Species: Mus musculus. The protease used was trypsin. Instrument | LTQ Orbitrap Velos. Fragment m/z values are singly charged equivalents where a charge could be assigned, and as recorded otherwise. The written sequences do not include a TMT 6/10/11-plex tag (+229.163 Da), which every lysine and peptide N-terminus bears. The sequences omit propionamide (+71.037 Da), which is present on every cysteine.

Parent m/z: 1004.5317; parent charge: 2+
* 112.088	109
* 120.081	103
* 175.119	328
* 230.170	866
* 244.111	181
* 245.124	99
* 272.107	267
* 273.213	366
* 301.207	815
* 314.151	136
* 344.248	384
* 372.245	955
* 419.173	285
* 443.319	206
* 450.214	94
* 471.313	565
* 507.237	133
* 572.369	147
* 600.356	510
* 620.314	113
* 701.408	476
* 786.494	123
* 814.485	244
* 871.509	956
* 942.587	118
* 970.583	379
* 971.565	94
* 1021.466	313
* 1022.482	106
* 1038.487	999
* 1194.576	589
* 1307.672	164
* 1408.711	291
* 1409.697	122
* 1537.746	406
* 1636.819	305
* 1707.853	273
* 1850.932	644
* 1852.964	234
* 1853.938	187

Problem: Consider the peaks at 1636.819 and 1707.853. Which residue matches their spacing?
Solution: Observed 71.034, residue mass 71.037, matched to alanine (A).

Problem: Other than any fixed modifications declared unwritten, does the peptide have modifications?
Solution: None.

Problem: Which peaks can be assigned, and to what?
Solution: 175.119 [y1+ +R]; 450.214 [y4+ +GMS]; 507.237 [y5+ +G]; 620.314 [y6+ +L]; 1038.487 [y9+ +PCF]; 1194.576 [y11+ +GV]; 1307.672 [y12+ +L]; 1408.711 [y13+ +T]; 1537.746 [y14+ +E]; 1636.819 [y15+ +V]; 1707.853 [y16+ +A]; 301.207 [b1+ +A]; 372.245 [b2+ +A]; 471.313 [b3+ +V]; 600.356 [b4+ +E]; 701.408 [b5+ +T]; 814.485 [b6+ +L]; 871.509 [b7+ +G]; 970.583 [b8+ +V]; 245.124 [y2-NH3+]; 1021.466 [y9-NH3+]; 273.213 [a1+]; 344.248 [a2+]; 443.319 [a3+]; 786.494 [a6+]; 942.587 [a8+]; 244.111 [int PC-CO]; 272.107 [int PC]; 419.173 [int PCF]; 112.088 [imm R-NH3]; 120.081 [imm F]; 230.170 [intact tag]

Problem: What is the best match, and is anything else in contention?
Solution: AAVETLGVPCFLGGMSR [secure, 99%]

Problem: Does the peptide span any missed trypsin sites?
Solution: There are none.